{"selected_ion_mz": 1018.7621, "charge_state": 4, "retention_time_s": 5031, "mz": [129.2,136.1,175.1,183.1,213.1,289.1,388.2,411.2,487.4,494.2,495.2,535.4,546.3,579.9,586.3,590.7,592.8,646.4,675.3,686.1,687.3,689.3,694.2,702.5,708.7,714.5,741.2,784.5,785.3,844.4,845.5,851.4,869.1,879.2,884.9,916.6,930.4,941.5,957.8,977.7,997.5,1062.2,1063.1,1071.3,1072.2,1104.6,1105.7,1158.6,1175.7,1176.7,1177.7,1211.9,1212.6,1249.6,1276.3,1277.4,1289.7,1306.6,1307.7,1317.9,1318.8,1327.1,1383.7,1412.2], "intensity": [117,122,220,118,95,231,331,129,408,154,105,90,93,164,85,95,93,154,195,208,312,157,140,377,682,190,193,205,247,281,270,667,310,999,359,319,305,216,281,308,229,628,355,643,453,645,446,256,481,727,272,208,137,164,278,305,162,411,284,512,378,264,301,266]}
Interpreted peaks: 1176.7: b21++, 1104.6: y10, 1071.3: b19++, 1175.7: y11, 1105.7: y10 M+1, 1306.6: y12, 487.4: y4, 702.5: b6, 388.2: y3, 687.3: y6, 977.7: b17++, 930.4: y8, 1383.7: b25++, 1307.7: y12 M+1, 1327.1: b24++, 1158.6: y11-NH3 or b32+++, 289.1: y2, 175.1: y1, 494.2: b8++
Peptide call: RVETSEHFR(cit)IDGPVISESTPIAETIMASSNESLVVNR - toss-up / R(cit)VETSEHFRIDGPVISESTPIAETIMASSNESLVVNR - long shot
Precursor neutral mass: 4071.019 Da

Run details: The sample was taken from Homo sapiens. The sample: strain: HEK293T; material: cells; extract: GFP-Trap immunoprecipitate, on-bead tryptic digest. Enzyme used for proteolysis: trypsin. Acquisition details: instrument Orbitrap Fusion, fragmentation HCD. Fragments were measured at unit resolution, so match them within 0.5 m/z.